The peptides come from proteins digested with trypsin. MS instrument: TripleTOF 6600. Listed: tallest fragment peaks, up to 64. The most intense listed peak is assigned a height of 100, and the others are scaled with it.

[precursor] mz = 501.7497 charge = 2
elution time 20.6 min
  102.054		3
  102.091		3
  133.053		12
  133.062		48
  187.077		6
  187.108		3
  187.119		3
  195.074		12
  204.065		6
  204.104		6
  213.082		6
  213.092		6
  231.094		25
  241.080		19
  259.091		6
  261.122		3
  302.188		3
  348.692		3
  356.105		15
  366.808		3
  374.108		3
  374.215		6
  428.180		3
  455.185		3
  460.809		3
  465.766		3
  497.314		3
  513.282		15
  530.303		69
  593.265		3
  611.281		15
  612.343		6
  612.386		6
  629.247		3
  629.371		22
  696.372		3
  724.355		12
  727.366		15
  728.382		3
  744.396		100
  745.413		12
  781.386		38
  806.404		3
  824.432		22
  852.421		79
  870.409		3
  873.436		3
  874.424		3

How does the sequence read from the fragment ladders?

Given a precursor m/z of 501.7497 and a charge of 2+, the neutral mass equals 1001.485 Da.

The y series is read from the C-terminus and starts from water plus a proton (19.018):
y1 133.062: +114.044 = N
y2 204.104: +71.042 = A
y3 261.122: +57.018 = G
y4 374.215: +113.093 = L/I
y5 530.303: +156.088 = R
y6 629.371: +99.068 = V
y7 744.396: +115.025 = D
y8 873.436: +129.040 = E
What is left from the last y ion to MH+: 129.06 = E

Series: b; read from: N-terminus; start: a proton (1.007):
b2 259.091: +258.084 = a gap consistent with E + E
b3 374.108: +115.017 = D
b 870.409: +496.301 = an open gap
Remainder from the last b ion to MH+ minus water: 114.07 = N

EEDVRLGAN matches; calculated mass 1001.478 Da. Telling L from I takes more than these masses.

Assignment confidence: secure, 99%
What each peak is: 102.05 a1, 133.06 y1, 187.08 y2-NH3, 204.10 y2, 231.09 a2, 241.08 b2-H2O, 259.09 b2, 261.12 y3, 356.11 b3-H2O, 374.11 b3, 374.22 y4, 455.19 b4-H2O, 513.28 y5-NH3, 530.30 y5, 611.28 b5-H2O, 612.34 y6-NH3, 629.37 y6, 724.36 b6-H2O, 727.37 y7-NH3, 744.40 y7, 781.39 b7-H2O, 852.42 b8-H2O, 870.41 b8, 873.44 y8